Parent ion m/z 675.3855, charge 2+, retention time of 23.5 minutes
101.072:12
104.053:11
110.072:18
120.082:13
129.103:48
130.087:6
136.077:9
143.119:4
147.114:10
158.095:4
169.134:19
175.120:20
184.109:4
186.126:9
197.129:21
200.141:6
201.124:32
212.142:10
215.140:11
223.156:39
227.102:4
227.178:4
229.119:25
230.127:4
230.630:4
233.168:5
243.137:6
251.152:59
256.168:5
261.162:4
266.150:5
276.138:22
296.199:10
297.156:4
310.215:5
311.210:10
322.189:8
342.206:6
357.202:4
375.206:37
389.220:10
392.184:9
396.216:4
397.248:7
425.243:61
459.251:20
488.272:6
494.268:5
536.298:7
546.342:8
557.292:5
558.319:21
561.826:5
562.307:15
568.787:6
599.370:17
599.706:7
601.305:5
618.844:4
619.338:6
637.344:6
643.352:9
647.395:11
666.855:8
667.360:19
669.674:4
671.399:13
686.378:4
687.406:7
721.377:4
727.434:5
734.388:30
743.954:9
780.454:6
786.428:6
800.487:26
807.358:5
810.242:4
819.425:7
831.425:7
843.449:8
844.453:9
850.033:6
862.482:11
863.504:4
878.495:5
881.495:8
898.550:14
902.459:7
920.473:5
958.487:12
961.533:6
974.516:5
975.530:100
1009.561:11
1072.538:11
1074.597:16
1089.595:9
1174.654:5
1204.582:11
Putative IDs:
  LFQVKPLEGYR | probable
Modifications: none
Chemical formula: C64H100N16O16
Calculated monoisotopic mass: 1348.7503 Da
Precursor mass error: +4.5 ppm
Backbone bonds with an ion: 6 of 10
Protein: DUF2442 domain-containing protein (DEACI_1795, A0A8S0WFK8)
Position in protein: 5-15
Taxon: Acididesulfobacillus acetoxydans
Precursor neutral mass: 1348.756 Da
Identified fragments: {"101.072": "Imm-Q", "120.082": "Imm-F", "136.077": "Imm-Y", "158.095": "y1-NH3", "175.120": "y1", "233.168": "a2", "261.162": "b2", "389.220": "b3", "536.298": "y9-H2O^2", "618.844": "y10^2", "734.388": "y6", "862.482": "y7"}
Probable second peptide in the scan: LEGKEYVMNDGDIVHFR, charge 3, m/z 674.67; its peaks: b2 243.137, y2 322.189, y3 459.251, b5 557.292, y4 558.319, y5 671.399, y6 786.428, b7 819.425, y7 843.449

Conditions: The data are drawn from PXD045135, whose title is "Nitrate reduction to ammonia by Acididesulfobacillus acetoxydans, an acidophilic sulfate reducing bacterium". The sample was taken from Acididesulfobacillus acetoxydans. Sample conditions: strain: DSM 29876; material: cells; medium: anoxic basal medium with glycerol and yeast extract; time: mid-exponential phase; treatment: nitrate as electron acceptor (20 mM nitrate). Enzyme: trypsin. Instrument = Orbitrap Exploris 480; fragmentation = HCD.